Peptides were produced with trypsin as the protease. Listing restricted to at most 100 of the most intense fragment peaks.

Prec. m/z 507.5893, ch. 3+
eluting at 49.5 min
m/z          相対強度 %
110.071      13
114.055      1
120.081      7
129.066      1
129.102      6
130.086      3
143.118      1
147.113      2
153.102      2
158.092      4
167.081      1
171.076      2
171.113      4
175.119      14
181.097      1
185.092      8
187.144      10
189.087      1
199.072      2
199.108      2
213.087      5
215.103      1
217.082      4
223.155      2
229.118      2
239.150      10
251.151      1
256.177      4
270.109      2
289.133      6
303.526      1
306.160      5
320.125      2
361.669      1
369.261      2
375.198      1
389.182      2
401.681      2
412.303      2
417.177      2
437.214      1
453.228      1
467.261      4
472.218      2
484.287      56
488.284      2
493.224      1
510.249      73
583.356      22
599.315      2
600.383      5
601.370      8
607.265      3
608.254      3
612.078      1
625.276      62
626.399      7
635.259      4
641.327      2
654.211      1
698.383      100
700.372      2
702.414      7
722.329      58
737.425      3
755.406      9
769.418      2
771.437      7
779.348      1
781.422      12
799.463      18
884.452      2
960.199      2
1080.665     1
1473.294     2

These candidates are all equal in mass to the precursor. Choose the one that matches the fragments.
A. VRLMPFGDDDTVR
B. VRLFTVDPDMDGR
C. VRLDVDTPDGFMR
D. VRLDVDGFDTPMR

C

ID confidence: 99%
Annotation: y1 (175.119), y2 (306.160), y3 (453.228), y4 (510.249), y5 (625.276), y6 (722.329), y6++ (361.669), b2 (256.177), b3 (369.261), b4 (484.287), b5 (583.356), b6 (698.383), y1-NH3 (158.092), y2-NH3 (289.133), y4-NH3 (493.224), y5-H2O (607.265), y5-NH3 (608.254), b2-NH3 (239.150), b2-NH3++ (120.081), b4-NH3 (467.261), b7-H2O (781.422), TP-CO internal (171.113), TP-H2O internal (181.097), PD-CO internal (185.092), DT-CO internal (189.087), DT-H2O internal (199.072), TP internal (199.108), PD internal (213.087), DV internal (215.103), DT internal (217.082), LD internal (229.118), PDG internal (270.109), DGF internal (320.125), PDGF internal (417.177)
Likely also present: TLPTLLAER [z=2] - y3 (375.198), y4 (488.284), y5 (601.370), y6 (702.414), y7 (799.463)